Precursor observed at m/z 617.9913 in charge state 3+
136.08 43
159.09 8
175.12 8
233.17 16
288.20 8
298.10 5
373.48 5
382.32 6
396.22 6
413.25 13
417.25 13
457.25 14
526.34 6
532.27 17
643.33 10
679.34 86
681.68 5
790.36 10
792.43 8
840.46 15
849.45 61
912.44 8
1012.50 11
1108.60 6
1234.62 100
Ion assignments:
* 175.12 = y1 +R
* 288.20 = y2 +I
* 417.25 = y3 +E
* 532.27 = y4 +D
* 679.34 = y5 +F
* 792.43 = y6 +I
* 849.45 = y7 +G
* 1012.50 = y8 +Y
* 413.25 = b3 +[Carbamyl]-LQK
* 526.34 = b4 +I
* 840.46 = b7 +GQE
* 396.22 = b3-NH3
* 136.08 = immonium Y
Candidate peptides:
#1 [Carbamyl]-LQKIGQEYGIFDEIR [0.50]
#2 LQK[Carbamyl]IGQEYGIFDEIR [0.40]
The peaks do not settle the modification site.
From protein: Succinylornithine transaminase/acetylornithine aminotransferase (aruC, O30508)
Residues: 322-336
Organism: Pseudomonas aeruginosa
Neutral mass: 1850.952 Da

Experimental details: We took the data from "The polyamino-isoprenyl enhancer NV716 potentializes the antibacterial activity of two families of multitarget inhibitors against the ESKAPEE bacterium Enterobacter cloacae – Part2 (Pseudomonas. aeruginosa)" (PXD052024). The sample was obtained from Pseudomonas aeruginosa BWHPSA046. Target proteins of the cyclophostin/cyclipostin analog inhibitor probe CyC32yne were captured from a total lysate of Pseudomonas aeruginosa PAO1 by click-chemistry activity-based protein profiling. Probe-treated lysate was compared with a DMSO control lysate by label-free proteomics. Sample details: strain: PAO1; material: total cell lysate; extract: streptavidin enrichment of desthiobiotin-clicked proteins. Cleavage enzyme: trypsin. Note that the instrument was Q Exactive Plus. Charge deconvolution was applied to those fragments whose charge was readable.